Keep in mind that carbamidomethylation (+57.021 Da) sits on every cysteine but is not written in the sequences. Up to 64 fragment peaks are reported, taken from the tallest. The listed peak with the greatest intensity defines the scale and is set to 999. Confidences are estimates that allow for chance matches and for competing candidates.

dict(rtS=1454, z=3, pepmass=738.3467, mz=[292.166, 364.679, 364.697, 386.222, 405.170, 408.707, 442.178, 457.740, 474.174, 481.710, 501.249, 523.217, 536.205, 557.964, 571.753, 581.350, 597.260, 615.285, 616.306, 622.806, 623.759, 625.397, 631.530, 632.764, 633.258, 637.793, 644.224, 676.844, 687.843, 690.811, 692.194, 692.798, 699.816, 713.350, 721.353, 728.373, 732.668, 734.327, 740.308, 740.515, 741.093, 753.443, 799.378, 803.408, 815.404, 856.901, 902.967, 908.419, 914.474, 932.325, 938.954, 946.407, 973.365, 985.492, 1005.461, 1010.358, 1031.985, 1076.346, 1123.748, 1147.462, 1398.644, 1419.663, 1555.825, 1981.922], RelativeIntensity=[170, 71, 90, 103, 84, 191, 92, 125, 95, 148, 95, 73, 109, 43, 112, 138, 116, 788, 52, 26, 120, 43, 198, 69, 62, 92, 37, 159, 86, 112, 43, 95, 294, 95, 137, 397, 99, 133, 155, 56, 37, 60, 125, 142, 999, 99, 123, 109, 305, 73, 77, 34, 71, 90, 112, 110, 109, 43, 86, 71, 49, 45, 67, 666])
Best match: YKNYNGTEGNSAVSINDPNR
How sure: 0.90
Elemental formula: C92H141N29O35
Monoisotopic mass: 2212.0145 Da
Intensity explained: 42%
Measured neutral mass: 2212.018 Da
Assignments: b2 292.166, y3 386.222, y8++ 457.740, y4 501.249, y5 615.285, b13-H2O++ 690.811, b13++ 699.816, y6 728.373, prec-NH3+++ 732.668, b14-H2O++ 734.327, y7 815.404, b16++ 856.901, y8 914.474, b13 1398.644

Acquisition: The biological material was derived from Flavobacterium johnsoniae. Sample details: medium: CYE medium. Peptides were generated by digestion with trypsin. Acquired on timsTOF Pro.